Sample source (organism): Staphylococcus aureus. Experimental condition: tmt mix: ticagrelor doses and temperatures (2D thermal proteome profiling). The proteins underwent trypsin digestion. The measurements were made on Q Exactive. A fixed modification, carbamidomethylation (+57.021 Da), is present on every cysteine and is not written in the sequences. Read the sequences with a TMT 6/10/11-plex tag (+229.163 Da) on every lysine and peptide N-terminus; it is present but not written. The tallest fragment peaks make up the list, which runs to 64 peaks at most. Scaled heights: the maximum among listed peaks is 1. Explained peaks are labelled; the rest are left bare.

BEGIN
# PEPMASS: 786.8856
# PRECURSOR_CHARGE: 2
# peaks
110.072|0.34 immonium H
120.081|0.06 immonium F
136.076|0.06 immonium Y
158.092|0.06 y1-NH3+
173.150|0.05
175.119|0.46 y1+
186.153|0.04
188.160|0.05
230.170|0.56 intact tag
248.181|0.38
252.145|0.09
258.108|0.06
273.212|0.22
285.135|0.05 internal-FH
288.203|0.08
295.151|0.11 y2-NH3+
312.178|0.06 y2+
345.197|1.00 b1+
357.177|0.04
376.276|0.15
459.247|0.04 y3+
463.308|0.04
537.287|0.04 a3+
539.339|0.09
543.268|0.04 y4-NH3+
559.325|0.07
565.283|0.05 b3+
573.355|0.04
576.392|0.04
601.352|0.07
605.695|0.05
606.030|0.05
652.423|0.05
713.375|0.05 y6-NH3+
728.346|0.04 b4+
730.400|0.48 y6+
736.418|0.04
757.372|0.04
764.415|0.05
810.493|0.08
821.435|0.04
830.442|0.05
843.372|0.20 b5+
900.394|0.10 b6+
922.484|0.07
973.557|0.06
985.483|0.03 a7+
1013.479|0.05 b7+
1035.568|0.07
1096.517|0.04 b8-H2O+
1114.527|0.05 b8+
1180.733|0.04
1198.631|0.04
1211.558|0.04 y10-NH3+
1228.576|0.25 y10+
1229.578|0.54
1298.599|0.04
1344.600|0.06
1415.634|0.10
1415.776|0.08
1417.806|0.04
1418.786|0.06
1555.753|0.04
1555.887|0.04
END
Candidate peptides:
  N[+0.9840]GYYDGITFHR (high, 99%)
PTMs: deamidation on N1; Calculated monoisotopic mass: 1571.7571 Da; Precursor mass error: -0.3 ppm; Bond coverage: 9 of 10; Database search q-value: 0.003; Species: Staphylococcus aureus; Precursor neutral mass: 1571.757 Da